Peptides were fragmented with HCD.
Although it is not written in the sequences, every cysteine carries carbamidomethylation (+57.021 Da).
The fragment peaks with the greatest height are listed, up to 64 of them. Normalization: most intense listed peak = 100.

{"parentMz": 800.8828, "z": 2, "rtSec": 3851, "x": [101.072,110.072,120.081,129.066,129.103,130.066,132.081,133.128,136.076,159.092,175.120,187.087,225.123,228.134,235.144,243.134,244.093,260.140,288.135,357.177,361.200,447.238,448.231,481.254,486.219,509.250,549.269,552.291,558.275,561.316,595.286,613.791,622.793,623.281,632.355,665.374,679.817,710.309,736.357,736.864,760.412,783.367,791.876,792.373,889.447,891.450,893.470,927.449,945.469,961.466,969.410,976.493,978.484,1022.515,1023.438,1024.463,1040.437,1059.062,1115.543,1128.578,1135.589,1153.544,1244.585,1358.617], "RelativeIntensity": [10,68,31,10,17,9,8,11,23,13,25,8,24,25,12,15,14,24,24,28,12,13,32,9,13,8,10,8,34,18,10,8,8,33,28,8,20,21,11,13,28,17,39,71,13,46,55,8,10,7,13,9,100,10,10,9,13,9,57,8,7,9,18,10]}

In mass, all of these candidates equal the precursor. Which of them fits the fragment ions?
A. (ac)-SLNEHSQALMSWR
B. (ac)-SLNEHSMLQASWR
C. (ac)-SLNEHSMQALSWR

C - (ac)-SLNEHSMQALSWR.

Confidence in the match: very high, 99%
Fragment assignments:
* 101.072 = Imm-Q
* 110.072 = Imm-H
* 159.092 = Imm-W
* 175.120 = y1
* 225.123 = b2-H2O
* 228.134 = int. LN
* 243.134 = b2
* 244.093 = int. NE
* 357.177 = b3
* 361.200 = y2
* 448.231 = y3
* 486.219 = b4
* 549.269 = y9-H2O^2
* 558.275 = y9^2
* 561.316 = y4
* 595.286 = a5
* 613.791 = y10-H2O^2
* 622.793 = y10^2
* 623.281 = b5
* 632.355 = y5
* 679.817 = y11^2
* 710.309 = b6
* 736.357 = y12^2
* 736.864 = y12^2 13C
* 760.412 = y6
* 791.876 = p-H2O^2
* 792.373 = p-NH3^2
* 891.450 = y7
* 961.466 = y8-NH3
* 969.410 = b8
* 978.484 = y8
* 1040.437 = b9
* 1115.543 = y9
* 1153.544 = b10
* 1244.585 = y10
* 1358.617 = y11